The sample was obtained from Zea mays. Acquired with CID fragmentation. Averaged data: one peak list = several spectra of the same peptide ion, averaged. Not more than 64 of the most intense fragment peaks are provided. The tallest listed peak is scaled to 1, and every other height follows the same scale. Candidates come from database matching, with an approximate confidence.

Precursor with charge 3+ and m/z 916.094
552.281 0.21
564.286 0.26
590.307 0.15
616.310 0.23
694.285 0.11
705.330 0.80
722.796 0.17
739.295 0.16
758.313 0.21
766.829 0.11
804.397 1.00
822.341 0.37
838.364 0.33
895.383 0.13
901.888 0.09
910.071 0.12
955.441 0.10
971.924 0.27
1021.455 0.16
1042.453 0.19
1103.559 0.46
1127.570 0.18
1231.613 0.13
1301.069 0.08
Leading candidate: KGGDMSYVGFTEDGAQWLVDNTDIK
Confidence: 0.90
Formula: C120H180N30O42S
Explained intensity: 86%
Order taken from the database: K1-Y7, T11-D13, W17-L18, N21-K25
Assigned peaks:
  590.307 y5
  705.330 y6
  804.397 y7
  1103.559 y9
  552.281 y9++
  1231.613 y10
  616.310 y10++
  739.295 b7
  838.364 b8
  895.383 b9
  1042.453 b10
  694.285 b13++
  722.796 b14++
  758.313 b15++
  822.341 b16++
  971.924 b18++
  1021.455 b19++
  910.071 prec-H2O+++